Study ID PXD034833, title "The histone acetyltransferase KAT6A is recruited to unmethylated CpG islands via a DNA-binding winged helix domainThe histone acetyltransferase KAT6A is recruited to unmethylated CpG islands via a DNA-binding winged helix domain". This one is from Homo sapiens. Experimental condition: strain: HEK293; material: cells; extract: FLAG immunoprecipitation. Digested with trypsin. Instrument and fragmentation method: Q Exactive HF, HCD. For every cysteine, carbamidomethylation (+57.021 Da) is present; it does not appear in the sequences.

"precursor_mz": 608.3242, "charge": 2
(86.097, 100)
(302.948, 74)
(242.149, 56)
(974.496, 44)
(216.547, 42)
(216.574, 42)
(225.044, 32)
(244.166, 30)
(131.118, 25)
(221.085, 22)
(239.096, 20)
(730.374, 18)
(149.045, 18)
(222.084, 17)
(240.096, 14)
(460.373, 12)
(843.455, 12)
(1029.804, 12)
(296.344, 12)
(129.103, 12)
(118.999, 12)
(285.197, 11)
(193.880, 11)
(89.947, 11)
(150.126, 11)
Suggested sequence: IQMINGSDLPK
Confidence: 0.90
Modified residues: none | Molecular formula: C52H90N14O17S | Precursor error: +0.8 ppm | Explained intensity: 41% | Bonds covered: 4 of 10 | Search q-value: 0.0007 | Protein match: Protein LTV1 homolog (LTV1, Q96GA3) | Location: 402-412 | Stretches of unproven order: I1-Q2, N5-L9, P10-K11
Peak annotations: imm(L/I) 86.097, y1-H2O+ 129.103, b2+ 242.149, y2+ 244.166, y7+ 730.374, y8+ 843.455, y9+ 974.496